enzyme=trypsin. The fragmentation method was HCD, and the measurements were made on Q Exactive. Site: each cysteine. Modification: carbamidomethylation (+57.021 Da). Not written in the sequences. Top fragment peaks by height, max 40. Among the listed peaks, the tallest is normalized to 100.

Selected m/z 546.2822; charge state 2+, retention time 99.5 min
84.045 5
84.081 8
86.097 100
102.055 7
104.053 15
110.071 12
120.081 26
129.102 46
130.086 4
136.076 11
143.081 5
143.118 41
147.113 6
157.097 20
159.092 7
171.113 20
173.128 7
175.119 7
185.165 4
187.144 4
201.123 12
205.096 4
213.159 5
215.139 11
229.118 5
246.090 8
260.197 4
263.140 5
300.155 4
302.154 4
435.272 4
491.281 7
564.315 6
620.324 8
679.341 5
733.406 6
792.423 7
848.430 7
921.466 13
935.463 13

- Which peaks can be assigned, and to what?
  84.045 [immonium E-H2O] | 84.081 [immonium K-NH3] | 86.097 [immonium L/I] | 102.055 [immonium E] | 129.102 [a1] | 130.086 [y1-NH3] | 143.118 [int(GL-CO)] | 147.113 [y1] | 157.097 [b1] | 171.113 [int(GL)] | 201.123 [int(DL-CO)] | 229.118 [int(DL)] | 260.197 [y2] | 302.154 [y6-NH3²⁺] | 491.281 [y5] | 620.324 [y6] | 733.406 [y7] | 848.430 [y8] | 935.463 [y9]

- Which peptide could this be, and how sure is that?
  (carb)-LSDLESSGLK (confidence 90%)

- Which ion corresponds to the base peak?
  m/z 86.097 represents immonium L/I, namely the immonium ion of leucine or isoleucine.